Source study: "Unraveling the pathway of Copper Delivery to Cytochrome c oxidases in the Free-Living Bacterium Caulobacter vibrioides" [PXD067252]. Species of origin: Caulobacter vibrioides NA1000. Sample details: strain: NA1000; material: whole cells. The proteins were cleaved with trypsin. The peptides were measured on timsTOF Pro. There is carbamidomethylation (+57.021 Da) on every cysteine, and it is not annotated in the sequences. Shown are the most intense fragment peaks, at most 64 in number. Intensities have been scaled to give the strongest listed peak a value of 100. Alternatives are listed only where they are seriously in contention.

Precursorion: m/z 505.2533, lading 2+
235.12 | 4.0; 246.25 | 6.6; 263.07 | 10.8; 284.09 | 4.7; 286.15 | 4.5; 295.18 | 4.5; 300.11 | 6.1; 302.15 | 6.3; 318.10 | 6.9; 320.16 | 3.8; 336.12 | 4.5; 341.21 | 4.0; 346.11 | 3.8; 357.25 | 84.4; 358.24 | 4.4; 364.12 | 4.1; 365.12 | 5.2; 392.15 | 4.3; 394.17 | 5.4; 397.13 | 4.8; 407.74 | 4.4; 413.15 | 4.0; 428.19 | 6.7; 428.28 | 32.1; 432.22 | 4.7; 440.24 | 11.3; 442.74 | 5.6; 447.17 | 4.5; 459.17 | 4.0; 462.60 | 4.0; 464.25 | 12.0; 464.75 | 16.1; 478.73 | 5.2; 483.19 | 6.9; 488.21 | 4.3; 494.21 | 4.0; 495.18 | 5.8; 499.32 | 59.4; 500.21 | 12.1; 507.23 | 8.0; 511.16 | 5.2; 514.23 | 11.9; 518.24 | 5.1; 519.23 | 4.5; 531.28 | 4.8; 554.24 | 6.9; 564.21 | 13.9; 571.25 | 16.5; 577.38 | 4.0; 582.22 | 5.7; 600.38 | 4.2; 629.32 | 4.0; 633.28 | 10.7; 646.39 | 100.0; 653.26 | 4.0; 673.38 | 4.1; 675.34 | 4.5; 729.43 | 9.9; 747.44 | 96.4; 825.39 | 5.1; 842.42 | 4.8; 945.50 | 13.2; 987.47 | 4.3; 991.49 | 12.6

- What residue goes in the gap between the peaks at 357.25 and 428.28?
  Observed difference: 71.03. Matching residue: alanine (A). Residue mass: 71.04.

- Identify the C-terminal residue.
  That is lysine (K).

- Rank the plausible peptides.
  DM[Oxidation]TFAAPLK
Confidence in the match: secure, 99%

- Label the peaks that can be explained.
  357.25 y3, 428.28 y4, 499.32 y5, 646.39 y6, 747.44 y7, 263.07 b2, 364.12 b3, 582.22 b5, 653.26 b6, 729.43 y7-H2O, 346.11 b3-H2O, 564.21 b5-H2O, 336.12 a3, 302.15 internal-TFA-H2O, 320.16 internal-TFA

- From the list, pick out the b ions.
  b2, b3, b5 and b6.

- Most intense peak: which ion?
  The signal at m/z 646.39 is annotated y6: the last 6 residues (FAAPLK), charge 1+.

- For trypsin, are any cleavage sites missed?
  It has none.

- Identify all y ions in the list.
  y3, y4, y5, y6 and y7.